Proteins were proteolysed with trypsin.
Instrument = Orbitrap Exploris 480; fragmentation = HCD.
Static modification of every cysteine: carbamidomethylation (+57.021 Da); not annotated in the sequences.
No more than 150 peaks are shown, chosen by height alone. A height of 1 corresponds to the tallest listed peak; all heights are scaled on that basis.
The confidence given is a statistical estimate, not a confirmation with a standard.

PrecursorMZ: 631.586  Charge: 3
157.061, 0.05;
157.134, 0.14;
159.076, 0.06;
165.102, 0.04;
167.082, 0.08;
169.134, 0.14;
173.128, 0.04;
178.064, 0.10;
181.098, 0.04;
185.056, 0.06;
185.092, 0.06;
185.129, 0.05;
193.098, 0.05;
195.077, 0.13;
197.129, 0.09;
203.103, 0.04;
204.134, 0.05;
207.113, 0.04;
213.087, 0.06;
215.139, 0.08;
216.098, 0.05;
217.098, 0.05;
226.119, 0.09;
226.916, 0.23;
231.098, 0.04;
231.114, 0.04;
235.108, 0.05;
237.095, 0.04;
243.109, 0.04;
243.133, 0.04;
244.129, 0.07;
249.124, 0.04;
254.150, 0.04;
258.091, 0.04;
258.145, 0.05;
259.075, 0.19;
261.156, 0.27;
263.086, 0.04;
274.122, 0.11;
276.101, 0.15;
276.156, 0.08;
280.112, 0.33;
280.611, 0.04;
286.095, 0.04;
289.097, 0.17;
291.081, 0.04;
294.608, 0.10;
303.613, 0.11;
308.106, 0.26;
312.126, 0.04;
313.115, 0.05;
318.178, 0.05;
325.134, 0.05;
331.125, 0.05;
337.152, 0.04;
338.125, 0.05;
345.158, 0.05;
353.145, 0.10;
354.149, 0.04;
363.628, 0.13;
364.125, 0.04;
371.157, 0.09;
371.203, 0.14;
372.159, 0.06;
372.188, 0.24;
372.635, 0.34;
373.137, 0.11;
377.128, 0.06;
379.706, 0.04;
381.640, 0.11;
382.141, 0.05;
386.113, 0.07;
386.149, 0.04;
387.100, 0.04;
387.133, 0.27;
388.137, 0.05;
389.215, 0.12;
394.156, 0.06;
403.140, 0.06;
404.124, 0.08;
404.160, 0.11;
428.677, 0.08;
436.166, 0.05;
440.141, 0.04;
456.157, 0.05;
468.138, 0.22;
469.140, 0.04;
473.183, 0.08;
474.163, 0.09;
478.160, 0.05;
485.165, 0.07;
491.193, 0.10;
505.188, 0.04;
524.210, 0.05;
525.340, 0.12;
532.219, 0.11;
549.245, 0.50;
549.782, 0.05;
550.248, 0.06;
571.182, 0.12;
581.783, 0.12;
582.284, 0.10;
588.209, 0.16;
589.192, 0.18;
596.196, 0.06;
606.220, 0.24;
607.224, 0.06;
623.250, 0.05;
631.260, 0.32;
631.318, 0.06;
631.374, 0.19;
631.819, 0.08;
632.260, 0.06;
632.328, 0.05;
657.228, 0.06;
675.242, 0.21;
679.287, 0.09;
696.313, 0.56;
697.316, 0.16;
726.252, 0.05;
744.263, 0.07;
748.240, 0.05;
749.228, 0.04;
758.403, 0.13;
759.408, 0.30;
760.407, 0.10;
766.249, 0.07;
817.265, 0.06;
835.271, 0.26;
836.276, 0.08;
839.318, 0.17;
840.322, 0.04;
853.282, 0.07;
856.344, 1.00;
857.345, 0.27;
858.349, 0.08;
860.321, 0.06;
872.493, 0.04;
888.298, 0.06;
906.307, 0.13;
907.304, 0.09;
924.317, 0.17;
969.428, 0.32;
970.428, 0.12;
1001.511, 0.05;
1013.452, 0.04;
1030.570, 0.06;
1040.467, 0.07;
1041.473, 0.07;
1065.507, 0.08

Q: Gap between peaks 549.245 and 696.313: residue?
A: The gap comes to 147.068. The residue that fits is phenylalanine (F), residue mass 147.068.

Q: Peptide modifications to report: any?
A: Yes, as follows: oxidation on M2.

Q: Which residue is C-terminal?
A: Lysine (K)

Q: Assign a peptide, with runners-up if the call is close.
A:
1. QM(+15.99)QSDCSAICFCQNK: very high

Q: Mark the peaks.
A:
261.156 → y2
389.215 → y3
549.245 → y4
696.313 → y5
856.344 → y6
428.677 → y6^2+
969.428 → y7
1040.467 → y8
276.101 → b2
404.160 → b3
491.193 → b4
606.220 → b5
766.249 → b6
853.282 → b7
924.317 → b8
244.129 → y2-NH3
371.203 → y3-H2O
372.188 → y3-NH3
532.219 → y4-NH3
679.287 → y5-NH3
839.318 → y6-NH3
258.091 → b2-H2O
259.075 → b2-NH3
386.149 → b3-H2O
387.133 → b3-NH3
473.183 → b4-H2O
474.163 → b4-NH3
588.209 → b5-H2O
589.192 → b5-NH3
748.240 → b6-H2O
749.228 → b6-NH3
835.271 → b7-H2O
860.321 → b8-CH4SO
906.307 → b8-H2O
157.134 → internal AI-CO
159.076 → internal SA
185.129 → internal AI
216.098 → internal QS
243.109 → internal QN
274.122 → internal IC
280.112 → internal CF-CO
289.097 → internal CQ
308.106 → internal CF
313.115 → internal QSD-H2O
331.125 → internal QSD
345.158 → internal AIC
403.140 → internal CQN
436.166 → internal FCQ
468.138 → internal CFC
478.160 → internal M(+15.99)QSD
596.196 → internal CFCQ
388.137 → b3-NH3 M+1
469.140 → internal CFC M+1
550.248 → y4 M+1
607.224 → b5 M+1
697.316 → y5 M+1
836.276 → b7-H2O M+1
840.322 → y6-NH3 M+1
857.345 → y6 M+1
858.349 → y6 M+2
907.304 → b8-H2O M+1
970.428 → y7 M+1
1041.473 → y8 M+1

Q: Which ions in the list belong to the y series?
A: y2, y3, y4, y5, y6, y7 and y8.